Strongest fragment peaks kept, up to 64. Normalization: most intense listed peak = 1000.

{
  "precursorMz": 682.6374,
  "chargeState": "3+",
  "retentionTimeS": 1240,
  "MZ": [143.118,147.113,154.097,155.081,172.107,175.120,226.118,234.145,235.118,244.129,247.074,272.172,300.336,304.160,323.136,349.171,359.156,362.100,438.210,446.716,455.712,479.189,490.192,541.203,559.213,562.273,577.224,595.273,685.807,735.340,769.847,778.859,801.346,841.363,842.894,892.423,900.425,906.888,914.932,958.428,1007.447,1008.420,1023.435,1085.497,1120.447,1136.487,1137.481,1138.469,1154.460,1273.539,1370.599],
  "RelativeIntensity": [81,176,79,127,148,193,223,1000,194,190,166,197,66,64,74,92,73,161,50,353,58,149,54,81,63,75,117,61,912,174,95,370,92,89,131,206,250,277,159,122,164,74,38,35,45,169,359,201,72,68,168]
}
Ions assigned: y1 at 147.11, y2 at 234.15, y3 at 349.17, y7 at 892.42, y7++ at 446.72, y8 at 1007.45, y9 at 1136.49, y10 at 1273.54, y11 at 1370.60, y11++ at 685.81, y12++ at 735.34, y13++ at 778.86, y14++ at 842.89, y14+++ at 562.27, y15++ at 900.43, b2 at 247.07, b3 at 362.10, b4 at 490.19, b5 at 577.22, b8++ at 455.71, b10 at 1154.46, b15++ at 906.89, y7-NH3++ at 438.21, y13-H2O++ at 769.85, b5-H2O at 559.21, internal PH at 235.12, internal DK at 244.13, internal DDK at 359.16, internal PHED at 479.19
ID: MDDKSVPHEDYRSHDSK - high
Modifications: none; Elemental formula: C84H128N26O32S; Intensity explained: 70%; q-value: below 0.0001

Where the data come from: organism=Mus musculus. The sample: material: nuclear extract; extract: GFP-trap immunoprecipitate. Protein cleavage by trypsin. Instrument: Q Exactive HF-X (fragmentation by HCD).